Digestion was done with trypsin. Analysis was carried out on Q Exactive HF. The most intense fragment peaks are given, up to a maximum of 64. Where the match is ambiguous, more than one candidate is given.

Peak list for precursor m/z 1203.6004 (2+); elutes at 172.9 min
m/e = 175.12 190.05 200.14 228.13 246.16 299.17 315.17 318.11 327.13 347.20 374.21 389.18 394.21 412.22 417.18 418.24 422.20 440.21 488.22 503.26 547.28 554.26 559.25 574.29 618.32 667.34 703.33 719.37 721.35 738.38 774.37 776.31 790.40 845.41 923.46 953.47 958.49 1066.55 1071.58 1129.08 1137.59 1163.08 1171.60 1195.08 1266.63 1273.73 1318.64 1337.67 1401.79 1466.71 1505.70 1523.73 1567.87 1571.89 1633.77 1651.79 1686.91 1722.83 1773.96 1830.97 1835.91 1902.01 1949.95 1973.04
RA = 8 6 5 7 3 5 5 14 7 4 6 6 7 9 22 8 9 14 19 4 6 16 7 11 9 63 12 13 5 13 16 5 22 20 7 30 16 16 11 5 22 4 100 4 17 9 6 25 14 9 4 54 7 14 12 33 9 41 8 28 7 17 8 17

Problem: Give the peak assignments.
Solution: 667.34 b6-NH3, 1523.73 y15, 1722.83 y17, 1651.79 y16, 953.47 y9, 1337.67 y13, 1137.59 y11, 790.40 y8, 1266.63 y12, 1066.55 y10, 554.26 b5-NH3, 440.21 b4-NH3, 719.37 y7, 738.38 b7-NH3, 1633.77 y16-H2O, 1466.71 y14, 618.32 y6, 175.12 y1, 418.24 y4, 1949.95 y19, 327.13 b3-NH3, 228.13 IN internal, 1835.91 y18, 923.46 b9-NH3, 547.28 y5, 299.17 NLA internal, 315.17 SIN internal, 200.14 IN-CO internal, 347.20 y3, 1195.08 p-NH3(2+), 246.16 y2

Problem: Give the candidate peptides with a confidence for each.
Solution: QQSINLAQGEAEALYATAEATAR [near certain, 99%]

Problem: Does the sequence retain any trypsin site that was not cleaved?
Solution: The peptide contains none.

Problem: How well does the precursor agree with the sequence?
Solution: A theoretical m/z of 1203.5984 puts the error at +1.6 ppm.